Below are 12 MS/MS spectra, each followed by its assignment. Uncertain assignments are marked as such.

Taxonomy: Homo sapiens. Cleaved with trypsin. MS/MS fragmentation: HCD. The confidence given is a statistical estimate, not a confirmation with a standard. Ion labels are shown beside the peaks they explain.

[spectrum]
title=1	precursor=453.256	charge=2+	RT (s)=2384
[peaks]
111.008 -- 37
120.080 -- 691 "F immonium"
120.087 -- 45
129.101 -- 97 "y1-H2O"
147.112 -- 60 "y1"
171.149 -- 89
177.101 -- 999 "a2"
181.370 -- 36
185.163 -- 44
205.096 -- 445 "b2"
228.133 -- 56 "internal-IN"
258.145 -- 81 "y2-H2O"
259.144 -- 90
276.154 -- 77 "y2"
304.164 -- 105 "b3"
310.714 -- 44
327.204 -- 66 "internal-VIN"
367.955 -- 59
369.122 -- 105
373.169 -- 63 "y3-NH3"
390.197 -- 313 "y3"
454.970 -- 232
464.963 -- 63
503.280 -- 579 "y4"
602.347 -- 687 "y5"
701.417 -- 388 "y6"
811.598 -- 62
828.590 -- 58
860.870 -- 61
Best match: GFVVINQ[+0.9840]K
Assignment confidence: strong, 95%
Calculated monoisotopic mass: 904.5018 Da
Stretches of unproven order: G1-F2

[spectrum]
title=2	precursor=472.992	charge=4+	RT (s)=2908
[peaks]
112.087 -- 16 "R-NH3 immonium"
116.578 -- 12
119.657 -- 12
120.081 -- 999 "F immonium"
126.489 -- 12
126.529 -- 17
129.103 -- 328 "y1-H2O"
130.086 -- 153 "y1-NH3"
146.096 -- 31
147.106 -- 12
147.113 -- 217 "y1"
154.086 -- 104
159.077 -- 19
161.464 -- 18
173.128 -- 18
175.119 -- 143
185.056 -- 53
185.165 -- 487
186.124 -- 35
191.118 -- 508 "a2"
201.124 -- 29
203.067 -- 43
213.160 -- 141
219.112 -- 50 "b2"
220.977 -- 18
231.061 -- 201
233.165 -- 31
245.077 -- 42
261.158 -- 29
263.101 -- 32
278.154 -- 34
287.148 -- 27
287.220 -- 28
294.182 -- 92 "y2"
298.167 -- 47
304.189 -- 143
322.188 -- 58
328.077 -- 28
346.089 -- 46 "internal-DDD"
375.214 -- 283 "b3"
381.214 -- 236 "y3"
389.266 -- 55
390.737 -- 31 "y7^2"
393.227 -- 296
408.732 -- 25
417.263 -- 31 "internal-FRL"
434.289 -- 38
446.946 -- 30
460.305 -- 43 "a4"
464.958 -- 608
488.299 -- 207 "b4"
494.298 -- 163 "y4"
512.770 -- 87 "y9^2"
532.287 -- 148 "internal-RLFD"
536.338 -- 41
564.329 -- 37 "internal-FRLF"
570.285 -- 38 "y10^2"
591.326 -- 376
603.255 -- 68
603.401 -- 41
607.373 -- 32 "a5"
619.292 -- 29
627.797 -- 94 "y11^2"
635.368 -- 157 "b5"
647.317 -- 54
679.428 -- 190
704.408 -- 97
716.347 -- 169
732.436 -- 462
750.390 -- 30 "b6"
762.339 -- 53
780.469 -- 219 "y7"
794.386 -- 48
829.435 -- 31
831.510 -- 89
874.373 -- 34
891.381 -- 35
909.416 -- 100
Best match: AFRLFDDDETGKISFK
Assignment confidence: very strong, 99%
Calculated monoisotopic mass: 1887.9367 Da
Protein's organism: Homo sapiens
Stretches of unproven order: A1-F2, D8-E9, T10-K12

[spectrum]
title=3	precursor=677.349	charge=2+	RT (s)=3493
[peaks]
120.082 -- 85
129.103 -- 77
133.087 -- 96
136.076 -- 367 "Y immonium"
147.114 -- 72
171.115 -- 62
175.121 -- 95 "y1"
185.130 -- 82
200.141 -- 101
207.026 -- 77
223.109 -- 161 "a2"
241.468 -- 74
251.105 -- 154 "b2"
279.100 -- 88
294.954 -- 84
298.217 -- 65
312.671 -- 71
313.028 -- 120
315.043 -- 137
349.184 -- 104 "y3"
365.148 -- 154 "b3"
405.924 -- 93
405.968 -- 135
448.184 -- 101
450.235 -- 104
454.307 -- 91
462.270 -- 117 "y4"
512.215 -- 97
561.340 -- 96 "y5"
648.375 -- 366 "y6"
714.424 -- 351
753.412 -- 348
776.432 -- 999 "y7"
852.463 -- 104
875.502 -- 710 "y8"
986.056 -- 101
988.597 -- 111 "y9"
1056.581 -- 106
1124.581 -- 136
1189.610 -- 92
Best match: YSNLVQSVLSSR at M+1
Assignment confidence: moderate, 80%
Lower-ranked matches: YSN[+0.9840]LVQSVLSSR (very weak, 10%)
Protein's organism: Homo sapiens

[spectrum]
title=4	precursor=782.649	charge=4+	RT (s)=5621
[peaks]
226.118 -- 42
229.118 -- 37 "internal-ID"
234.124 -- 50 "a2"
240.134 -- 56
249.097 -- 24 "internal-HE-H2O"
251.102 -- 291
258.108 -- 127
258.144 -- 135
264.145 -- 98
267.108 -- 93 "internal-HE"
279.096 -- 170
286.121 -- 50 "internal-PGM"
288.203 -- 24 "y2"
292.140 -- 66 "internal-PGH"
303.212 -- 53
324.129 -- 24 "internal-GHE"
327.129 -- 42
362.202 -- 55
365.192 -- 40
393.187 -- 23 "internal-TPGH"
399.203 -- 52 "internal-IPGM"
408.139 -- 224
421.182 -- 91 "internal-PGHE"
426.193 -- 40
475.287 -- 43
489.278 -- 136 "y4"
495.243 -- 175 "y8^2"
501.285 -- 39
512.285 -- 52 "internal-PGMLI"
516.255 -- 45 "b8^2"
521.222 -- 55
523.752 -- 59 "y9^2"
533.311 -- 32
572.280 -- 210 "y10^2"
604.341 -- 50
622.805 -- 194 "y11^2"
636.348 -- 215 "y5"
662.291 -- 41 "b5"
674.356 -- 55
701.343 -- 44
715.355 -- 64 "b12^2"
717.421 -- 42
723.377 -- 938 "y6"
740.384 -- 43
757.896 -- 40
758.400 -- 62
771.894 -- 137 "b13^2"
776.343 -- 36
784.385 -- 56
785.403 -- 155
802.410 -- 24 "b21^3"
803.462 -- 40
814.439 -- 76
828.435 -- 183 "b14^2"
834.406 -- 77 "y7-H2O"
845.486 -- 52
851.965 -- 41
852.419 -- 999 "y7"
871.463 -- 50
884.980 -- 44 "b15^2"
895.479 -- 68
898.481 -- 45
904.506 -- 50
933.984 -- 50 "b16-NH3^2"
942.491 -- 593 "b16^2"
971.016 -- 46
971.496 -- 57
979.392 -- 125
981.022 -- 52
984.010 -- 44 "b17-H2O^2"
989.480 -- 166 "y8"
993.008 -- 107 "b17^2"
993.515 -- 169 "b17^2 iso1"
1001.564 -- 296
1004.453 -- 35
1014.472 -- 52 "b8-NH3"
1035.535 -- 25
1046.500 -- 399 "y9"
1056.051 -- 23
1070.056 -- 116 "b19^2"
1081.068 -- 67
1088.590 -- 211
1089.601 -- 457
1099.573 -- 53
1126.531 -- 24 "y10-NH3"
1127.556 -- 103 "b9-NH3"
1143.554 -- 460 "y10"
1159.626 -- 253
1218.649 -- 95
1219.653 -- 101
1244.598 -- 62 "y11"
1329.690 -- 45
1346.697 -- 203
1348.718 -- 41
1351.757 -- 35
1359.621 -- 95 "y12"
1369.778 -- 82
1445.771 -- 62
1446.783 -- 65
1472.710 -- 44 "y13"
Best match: NFDRENVRIPGMLIIDTPGHESFSNLR
Assignment confidence: very strong, 99%
Calculated monoisotopic mass: 3126.5669 Da
Protein's organism: Homo sapiens
Stretches of unproven order: N1-E5, N6-R8, I9-M12, S24-N25, L26-R27

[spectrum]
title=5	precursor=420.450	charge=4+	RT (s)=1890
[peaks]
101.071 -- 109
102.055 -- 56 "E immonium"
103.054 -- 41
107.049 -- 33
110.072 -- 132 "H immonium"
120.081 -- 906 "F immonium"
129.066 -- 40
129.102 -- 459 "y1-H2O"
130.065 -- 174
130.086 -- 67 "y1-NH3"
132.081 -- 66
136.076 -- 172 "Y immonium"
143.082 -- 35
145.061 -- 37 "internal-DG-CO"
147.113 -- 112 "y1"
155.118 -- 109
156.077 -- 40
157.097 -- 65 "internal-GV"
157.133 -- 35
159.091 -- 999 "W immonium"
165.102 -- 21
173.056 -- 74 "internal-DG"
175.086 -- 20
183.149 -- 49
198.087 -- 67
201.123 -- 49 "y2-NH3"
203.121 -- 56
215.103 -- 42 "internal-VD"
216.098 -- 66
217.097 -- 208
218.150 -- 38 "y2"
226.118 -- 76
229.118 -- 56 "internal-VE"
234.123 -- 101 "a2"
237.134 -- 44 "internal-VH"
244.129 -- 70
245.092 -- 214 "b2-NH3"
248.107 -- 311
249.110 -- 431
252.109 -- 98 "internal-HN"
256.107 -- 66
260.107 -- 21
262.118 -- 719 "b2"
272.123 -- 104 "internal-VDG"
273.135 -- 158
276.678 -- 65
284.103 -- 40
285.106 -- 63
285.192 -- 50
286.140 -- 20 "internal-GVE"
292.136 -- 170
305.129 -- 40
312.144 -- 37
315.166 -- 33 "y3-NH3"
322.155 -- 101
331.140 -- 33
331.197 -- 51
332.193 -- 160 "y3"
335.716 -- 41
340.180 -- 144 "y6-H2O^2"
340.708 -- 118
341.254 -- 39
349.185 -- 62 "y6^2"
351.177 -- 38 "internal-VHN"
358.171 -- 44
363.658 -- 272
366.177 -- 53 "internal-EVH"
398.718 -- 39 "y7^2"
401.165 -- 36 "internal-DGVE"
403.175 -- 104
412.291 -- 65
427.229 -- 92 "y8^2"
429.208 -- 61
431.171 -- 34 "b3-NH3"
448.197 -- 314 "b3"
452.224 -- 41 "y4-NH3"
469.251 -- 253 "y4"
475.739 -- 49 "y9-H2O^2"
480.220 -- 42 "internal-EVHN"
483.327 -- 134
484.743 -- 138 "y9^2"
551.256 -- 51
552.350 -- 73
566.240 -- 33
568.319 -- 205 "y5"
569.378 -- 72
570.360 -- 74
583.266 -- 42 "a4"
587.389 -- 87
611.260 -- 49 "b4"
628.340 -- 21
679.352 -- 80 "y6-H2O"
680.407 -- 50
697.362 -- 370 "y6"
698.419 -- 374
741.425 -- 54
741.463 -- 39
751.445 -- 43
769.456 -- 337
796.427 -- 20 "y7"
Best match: FNWYVDGVEVHNAK at M+1
Assignment confidence: strong, 90%
Calculated monoisotopic mass: 1676.7947 Da
Stretches of unproven order: F1-N2

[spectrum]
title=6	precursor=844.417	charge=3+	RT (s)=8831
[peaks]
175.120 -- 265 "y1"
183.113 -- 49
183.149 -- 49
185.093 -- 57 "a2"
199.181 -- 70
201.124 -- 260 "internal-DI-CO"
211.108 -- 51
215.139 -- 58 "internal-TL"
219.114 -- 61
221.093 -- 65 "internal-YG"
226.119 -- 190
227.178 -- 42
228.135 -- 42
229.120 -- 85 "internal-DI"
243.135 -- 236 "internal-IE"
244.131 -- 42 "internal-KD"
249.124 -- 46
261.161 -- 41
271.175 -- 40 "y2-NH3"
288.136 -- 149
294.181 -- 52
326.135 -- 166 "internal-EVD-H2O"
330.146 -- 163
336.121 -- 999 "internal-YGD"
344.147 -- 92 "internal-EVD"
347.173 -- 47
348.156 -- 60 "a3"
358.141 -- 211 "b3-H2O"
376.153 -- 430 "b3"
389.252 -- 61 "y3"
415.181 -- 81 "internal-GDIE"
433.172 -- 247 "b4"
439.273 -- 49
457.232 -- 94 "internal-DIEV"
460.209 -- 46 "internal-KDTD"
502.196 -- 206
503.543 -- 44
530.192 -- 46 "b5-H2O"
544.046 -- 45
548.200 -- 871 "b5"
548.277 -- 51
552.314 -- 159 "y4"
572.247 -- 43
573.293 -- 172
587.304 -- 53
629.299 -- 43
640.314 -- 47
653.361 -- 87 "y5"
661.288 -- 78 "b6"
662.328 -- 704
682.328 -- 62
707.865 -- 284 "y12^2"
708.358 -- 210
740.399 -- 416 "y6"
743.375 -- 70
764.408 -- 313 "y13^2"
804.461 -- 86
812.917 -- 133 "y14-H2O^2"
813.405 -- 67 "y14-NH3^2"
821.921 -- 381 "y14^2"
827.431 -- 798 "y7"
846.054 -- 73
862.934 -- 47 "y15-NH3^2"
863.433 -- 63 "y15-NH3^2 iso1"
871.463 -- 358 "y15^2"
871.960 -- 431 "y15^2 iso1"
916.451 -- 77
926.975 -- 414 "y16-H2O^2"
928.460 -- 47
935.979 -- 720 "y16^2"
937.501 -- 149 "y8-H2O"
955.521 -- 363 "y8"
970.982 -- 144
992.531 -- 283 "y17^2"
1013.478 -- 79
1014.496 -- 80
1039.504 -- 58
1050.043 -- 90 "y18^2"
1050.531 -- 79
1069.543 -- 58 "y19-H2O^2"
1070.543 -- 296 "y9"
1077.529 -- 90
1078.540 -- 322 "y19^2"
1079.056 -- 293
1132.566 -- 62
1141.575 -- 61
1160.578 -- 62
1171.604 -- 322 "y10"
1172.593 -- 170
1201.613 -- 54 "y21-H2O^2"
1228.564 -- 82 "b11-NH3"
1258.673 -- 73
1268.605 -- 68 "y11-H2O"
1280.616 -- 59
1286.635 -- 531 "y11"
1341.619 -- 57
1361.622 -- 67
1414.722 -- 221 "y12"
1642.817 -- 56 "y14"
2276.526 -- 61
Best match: [-17.0265]-QTYGDIEVDLKDTDKSSTYTLR
Assignment confidence: very strong, 99%
Calculated monoisotopic mass: 2530.2075 Da
Protein's organism: Homo sapiens
Stretches of unproven order: Q1-Y3, T20-L21

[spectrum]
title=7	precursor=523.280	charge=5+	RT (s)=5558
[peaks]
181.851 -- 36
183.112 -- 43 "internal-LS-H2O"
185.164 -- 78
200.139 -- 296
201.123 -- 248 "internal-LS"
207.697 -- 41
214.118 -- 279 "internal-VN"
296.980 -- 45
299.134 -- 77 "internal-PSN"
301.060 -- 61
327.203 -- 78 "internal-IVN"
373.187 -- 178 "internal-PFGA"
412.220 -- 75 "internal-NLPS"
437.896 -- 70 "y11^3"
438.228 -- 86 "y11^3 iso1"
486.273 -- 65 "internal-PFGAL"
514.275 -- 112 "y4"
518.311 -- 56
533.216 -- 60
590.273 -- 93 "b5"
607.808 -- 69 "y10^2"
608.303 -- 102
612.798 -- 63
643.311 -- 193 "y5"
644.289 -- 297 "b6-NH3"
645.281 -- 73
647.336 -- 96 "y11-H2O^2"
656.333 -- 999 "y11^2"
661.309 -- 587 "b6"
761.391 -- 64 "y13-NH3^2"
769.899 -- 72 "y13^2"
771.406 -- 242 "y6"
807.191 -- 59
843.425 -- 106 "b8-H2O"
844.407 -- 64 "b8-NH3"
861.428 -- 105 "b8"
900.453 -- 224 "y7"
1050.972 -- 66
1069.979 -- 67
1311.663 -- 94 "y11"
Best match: KC[+57.0215]PFGALSIVNLPSNLEKETTHR at M+1
Assignment confidence: strong, 90%
Calculated monoisotopic mass: 2610.3588 Da
Protein's organism: Homo sapiens
Stretches of unproven order: K1-G5, L7-S8, I9-V10, N11-L12, S14-L16, T20-R23

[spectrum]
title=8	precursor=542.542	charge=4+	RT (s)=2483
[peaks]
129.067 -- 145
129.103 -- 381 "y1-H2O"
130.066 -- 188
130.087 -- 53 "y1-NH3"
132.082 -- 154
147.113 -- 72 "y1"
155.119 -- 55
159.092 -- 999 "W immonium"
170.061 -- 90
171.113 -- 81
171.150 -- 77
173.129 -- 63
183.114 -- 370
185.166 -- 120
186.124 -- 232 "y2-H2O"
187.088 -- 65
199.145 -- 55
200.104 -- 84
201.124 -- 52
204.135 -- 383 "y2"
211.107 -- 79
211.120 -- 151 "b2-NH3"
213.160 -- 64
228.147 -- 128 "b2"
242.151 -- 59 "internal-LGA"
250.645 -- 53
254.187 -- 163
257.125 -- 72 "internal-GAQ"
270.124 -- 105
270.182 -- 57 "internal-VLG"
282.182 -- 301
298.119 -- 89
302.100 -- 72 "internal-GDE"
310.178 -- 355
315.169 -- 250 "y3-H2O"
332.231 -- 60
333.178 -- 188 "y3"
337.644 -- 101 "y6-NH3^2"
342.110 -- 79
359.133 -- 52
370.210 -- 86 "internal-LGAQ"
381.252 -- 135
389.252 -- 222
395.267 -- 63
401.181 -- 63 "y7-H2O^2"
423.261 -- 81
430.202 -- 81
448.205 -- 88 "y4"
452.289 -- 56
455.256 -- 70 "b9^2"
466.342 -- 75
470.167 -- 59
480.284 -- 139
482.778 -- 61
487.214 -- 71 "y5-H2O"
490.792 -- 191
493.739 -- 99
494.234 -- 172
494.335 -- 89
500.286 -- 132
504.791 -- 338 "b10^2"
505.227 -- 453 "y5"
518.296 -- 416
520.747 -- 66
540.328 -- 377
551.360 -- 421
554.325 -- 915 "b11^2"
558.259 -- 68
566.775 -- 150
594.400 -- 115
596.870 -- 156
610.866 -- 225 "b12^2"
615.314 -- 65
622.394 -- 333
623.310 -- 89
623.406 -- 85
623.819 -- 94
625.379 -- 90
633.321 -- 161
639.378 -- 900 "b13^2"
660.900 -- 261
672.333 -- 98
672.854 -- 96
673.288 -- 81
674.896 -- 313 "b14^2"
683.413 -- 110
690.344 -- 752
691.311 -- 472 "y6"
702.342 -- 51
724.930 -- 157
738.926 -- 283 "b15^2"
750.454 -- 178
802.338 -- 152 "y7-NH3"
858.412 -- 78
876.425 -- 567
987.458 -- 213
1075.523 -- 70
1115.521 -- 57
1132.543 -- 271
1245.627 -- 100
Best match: ARPGGNRVTVVLGAQWGDEGK
Assignment confidence: strong, 90%
Calculated monoisotopic mass: 2166.1294 Da
Stretches of unproven order: A1-R2, P3-T9

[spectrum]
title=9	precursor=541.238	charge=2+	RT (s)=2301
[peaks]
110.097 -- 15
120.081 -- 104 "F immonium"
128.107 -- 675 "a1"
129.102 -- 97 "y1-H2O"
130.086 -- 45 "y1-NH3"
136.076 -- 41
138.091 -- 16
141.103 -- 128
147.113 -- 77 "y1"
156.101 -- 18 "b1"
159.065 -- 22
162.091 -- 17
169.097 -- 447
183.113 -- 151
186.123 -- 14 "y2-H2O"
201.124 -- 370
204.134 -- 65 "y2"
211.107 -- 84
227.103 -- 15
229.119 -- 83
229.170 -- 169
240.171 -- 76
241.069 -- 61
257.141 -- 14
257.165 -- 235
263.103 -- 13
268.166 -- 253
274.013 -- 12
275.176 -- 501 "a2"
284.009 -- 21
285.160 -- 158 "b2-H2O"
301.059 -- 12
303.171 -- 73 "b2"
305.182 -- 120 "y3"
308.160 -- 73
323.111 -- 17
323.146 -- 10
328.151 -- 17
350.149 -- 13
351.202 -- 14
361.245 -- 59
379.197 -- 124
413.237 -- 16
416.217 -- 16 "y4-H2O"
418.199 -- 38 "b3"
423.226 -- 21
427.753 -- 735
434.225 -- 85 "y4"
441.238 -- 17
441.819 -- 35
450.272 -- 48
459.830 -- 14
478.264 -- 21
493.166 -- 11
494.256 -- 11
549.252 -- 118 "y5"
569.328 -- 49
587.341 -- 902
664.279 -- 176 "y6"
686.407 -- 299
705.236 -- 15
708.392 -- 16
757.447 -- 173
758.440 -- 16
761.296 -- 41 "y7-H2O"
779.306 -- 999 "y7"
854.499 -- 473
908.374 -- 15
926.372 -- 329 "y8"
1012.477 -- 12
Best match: [+42.0106]-LFDDDETGK
Assignment confidence: very strong, 99%
Calculated monoisotopic mass: 1080.4611 Da
Stretches of unproven order: none

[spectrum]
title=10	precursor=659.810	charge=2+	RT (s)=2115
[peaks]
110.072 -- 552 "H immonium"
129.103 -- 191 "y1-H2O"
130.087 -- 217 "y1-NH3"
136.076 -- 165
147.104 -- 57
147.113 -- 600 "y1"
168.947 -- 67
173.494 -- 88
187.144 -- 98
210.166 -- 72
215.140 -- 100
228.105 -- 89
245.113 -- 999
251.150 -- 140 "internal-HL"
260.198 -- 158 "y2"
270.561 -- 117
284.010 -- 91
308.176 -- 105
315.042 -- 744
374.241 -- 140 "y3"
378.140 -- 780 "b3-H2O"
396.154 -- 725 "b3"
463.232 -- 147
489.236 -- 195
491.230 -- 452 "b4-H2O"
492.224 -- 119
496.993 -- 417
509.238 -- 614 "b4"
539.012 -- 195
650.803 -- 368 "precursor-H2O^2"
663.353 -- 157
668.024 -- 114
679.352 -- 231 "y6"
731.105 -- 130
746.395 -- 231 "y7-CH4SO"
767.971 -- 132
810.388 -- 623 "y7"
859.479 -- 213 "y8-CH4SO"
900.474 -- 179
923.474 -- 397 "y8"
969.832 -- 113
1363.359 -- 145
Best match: EEHLMSAM[+15.9949]NIK
Assignment confidence: moderate, 65%
Lower-ranked matches: EEHLM[+15.9949]SAMNIK (very weak, 30%)
Protein's organism: Homo sapiens

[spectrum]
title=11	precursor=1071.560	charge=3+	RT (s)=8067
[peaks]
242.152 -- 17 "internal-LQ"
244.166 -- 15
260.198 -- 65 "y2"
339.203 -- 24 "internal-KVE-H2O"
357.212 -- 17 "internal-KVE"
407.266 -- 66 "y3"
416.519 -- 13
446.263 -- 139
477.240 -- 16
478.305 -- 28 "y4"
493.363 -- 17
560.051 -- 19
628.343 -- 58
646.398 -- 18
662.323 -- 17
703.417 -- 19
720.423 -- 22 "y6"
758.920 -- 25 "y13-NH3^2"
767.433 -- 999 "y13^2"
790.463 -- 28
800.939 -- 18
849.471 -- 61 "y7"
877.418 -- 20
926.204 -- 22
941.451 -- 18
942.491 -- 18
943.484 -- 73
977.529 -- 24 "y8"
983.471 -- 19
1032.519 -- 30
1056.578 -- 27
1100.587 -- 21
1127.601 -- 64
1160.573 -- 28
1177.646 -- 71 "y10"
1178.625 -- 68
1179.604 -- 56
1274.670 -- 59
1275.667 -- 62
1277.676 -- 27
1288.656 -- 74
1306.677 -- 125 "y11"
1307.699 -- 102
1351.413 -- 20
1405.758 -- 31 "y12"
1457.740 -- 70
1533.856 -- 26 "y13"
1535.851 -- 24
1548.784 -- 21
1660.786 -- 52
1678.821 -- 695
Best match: [-17.0265]-QDVDNASLARLDLERKVESLQEEIAFLK
Assignment confidence: strong, 90%
Calculated monoisotopic mass: 3211.6725 Da
Protein's organism: Homo sapiens
Stretches of unproven order: Q1-R15, S19-L20, E23-I24, L27-K28

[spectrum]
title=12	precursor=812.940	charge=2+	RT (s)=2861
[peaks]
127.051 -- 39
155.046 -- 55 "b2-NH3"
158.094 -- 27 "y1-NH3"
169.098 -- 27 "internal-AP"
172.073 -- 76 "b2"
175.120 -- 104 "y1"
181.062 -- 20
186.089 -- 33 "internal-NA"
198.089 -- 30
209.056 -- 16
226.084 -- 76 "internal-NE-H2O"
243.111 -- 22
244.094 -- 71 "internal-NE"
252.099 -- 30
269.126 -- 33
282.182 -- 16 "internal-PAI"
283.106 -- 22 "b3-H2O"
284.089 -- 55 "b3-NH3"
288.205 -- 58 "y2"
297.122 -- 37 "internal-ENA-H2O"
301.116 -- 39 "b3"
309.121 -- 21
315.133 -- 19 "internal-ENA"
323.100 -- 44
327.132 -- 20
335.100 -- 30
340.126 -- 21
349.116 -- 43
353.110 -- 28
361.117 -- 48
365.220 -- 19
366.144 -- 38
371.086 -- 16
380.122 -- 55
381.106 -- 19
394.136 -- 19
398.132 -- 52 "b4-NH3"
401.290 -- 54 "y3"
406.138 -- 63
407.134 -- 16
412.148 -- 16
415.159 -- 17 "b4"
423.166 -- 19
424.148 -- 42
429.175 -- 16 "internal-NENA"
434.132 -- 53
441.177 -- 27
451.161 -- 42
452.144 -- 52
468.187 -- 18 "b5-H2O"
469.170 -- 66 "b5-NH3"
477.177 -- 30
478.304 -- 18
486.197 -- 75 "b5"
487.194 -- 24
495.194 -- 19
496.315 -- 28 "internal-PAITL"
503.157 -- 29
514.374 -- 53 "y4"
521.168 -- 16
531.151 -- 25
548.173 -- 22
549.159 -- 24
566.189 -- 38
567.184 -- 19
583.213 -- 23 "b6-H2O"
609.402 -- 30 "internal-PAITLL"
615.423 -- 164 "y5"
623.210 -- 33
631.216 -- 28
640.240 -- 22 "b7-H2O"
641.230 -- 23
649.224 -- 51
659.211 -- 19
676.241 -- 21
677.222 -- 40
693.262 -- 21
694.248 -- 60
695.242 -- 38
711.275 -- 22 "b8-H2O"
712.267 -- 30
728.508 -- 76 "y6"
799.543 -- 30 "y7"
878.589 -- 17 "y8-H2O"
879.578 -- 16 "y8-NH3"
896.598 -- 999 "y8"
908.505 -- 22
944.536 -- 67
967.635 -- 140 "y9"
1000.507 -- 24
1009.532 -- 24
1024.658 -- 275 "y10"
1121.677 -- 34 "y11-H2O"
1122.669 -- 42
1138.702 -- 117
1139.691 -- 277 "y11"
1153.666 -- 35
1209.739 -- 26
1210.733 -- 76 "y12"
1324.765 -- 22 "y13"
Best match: GNENAN[+0.9840]GAPAITLLIR
Assignment confidence: very strong, 99%
Calculated monoisotopic mass: 1623.8580 Da
Protein's organism: Homo sapiens
Stretches of unproven order: G1-N2